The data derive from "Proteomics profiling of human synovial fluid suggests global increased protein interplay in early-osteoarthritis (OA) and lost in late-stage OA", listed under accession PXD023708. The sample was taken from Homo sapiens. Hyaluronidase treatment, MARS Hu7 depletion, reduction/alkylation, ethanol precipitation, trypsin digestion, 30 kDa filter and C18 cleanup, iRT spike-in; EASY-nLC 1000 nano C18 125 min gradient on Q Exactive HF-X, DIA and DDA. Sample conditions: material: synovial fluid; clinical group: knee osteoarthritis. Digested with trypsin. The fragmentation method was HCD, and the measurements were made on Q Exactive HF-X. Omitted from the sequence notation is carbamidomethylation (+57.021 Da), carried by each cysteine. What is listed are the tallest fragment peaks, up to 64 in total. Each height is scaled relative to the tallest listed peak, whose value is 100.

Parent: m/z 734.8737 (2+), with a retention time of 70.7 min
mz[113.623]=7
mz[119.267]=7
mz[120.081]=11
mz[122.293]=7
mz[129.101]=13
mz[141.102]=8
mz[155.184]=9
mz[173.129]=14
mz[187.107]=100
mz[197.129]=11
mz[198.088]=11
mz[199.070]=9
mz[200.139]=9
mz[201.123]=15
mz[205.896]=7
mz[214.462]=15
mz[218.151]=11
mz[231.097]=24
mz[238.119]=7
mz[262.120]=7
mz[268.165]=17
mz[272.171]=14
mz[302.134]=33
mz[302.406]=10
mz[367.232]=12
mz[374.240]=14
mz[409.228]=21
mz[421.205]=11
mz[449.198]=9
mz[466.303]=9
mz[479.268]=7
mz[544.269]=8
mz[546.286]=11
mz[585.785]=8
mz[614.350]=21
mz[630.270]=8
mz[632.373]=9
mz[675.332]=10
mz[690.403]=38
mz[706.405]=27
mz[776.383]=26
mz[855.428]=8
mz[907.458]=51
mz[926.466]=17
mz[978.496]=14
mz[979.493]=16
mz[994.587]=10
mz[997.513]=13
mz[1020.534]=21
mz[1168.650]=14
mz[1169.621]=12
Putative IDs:
- TEAFLGCPAIHPR (near certain)
Formula: C65H101N19O18S
Calculated monoisotopic mass: 1467.7293 Da
Error: +2.4 ppm
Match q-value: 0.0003
Observed mass: 1467.733 Da
Cleavage: one end was not made by the enzyme
Stretches of unproven order: T1-E2, G6-C7, P8-I10, P12-R13
Annotation:
mz[113.623]=7 = n/a
mz[119.267]=7 = n/a
mz[120.081]=11 = imm F
mz[122.293]=7 = n/a
mz[129.101]=13 = n/a
mz[141.102]=8 = n/a
mz[155.184]=9 = n/a
mz[173.129]=14 = n/a
mz[187.107]=100 = n/a
mz[197.129]=11 = n/a
mz[198.088]=11 = n/a
mz[199.070]=9 = n/a
mz[200.139]=9 = n/a
mz[201.123]=15 = n/a
mz[205.896]=7 = n/a
mz[214.462]=15 = n/a
mz[218.151]=11 = n/a
mz[231.097]=24 = b2
mz[238.119]=7 = n/a
mz[262.120]=7 = n/a
mz[268.165]=17 = n/a
mz[272.171]=14 = y2
mz[302.134]=33 = b3
mz[302.406]=10 = n/a
mz[367.232]=12 = n/a
mz[374.240]=14 = n/a
mz[409.228]=21 = y3
mz[421.205]=11 = a4
mz[449.198]=9 = b4
mz[466.303]=9 = n/a
mz[479.268]=7 = n/a
mz[544.269]=8 = b5-H2O
mz[546.286]=11 = n/a
mz[585.785]=8 = n/a
mz[614.350]=21 = n/a
mz[630.270]=8 = n/a
mz[632.373]=9 = n/a
mz[675.332]=10 = y12-H2O 2+
mz[690.403]=38 = y6
mz[706.405]=27 = n/a
mz[776.383]=26 = n/a
mz[855.428]=8 = n/a
mz[907.458]=51 = y8
mz[926.466]=17 = n/a
mz[978.496]=14 = n/a
mz[979.493]=16 = n/a
mz[994.587]=10 = n/a
mz[997.513]=13 = n/a
mz[1020.534]=21 = y9
mz[1168.650]=14 = n/a
mz[1169.621]=12 = n/a